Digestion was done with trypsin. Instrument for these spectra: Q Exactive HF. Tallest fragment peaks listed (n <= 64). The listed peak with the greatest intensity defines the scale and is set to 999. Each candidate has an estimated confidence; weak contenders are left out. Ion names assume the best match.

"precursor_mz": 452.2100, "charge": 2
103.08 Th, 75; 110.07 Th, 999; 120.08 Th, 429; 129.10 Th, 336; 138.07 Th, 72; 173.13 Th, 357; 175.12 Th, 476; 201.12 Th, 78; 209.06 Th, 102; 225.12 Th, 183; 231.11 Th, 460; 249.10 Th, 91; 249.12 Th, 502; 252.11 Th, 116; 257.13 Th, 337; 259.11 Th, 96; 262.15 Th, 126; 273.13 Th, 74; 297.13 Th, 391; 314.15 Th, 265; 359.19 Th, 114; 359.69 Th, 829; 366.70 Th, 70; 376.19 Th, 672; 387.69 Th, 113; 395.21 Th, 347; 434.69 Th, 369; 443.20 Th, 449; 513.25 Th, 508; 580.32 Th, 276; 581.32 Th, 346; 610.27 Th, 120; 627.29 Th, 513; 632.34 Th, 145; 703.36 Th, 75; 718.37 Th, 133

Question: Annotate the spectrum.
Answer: immonium H (110.07), immonium F (120.08), y1 (175.12), a2 (249.12), internal NH (252.11), y4 2+ (257.13), b2-H2O (259.11), y2 (262.15), y5 2+ (314.15), y3 (376.19), y6 2+ (387.69), parent-H2O 2+ (443.20), y4 (513.25), y5-NH3 (610.27), y5 (627.29)

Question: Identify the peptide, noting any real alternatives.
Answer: EFNHNSR
ID confidence: 90%

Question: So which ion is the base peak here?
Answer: For m/z 110.07, the assignment is immonium H: the immonium ion of histidine.

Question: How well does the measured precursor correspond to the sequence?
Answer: The calculated m/z is 452.2070, so the error is +6.6 ppm.

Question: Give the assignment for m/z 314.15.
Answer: The ion y5 2+ accounts for m/z 314.15: the last 5 residues (NHNSR), charge 2+.

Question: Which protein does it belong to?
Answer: Complement factor H-related protein 5 (CFHR5, Q9BXR6), residues 348 to 354.